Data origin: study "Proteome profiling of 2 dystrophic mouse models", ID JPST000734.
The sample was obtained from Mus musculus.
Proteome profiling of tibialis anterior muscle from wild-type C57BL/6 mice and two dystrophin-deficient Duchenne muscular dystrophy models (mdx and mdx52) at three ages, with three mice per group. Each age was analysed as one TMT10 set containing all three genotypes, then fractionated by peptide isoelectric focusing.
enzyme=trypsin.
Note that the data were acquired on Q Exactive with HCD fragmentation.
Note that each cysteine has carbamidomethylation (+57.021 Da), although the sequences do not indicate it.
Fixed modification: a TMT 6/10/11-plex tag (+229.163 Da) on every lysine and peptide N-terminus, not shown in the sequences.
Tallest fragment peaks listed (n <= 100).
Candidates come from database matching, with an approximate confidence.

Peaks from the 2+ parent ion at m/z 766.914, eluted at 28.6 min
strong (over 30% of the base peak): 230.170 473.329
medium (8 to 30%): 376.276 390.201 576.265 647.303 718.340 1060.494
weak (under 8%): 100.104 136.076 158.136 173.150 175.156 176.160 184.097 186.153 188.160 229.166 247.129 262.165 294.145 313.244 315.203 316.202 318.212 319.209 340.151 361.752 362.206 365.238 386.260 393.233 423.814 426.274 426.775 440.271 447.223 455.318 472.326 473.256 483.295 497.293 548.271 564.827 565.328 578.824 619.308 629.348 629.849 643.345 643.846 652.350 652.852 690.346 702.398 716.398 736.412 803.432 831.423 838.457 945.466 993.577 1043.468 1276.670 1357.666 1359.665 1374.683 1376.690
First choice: CGEAALNDPK
Match confidence: 0.99
Other possibilities: -
Formula: C59[13C]8H111N15[15N]2O21S; Intensity explained: 72%; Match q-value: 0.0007; Protein match: Cullin-1 (Cul1, Q9WTX6); Protein positions: 355-364; Precursor neutral mass: 1531.813 Da; Stretches of unproven order: none
Ion assignments:
376.276  y1
473.329  y2
702.398  y4
390.201  b1
447.223  b2
576.265  b3
647.303  b4
718.340  b5
831.423  b6
945.466  b7
1060.494  b8
455.318  y2-H2O
1043.468  b8-NH3
362.206  a1
548.271  a3
619.308  a4
690.346  a5
803.432  a6
230.170  intact tag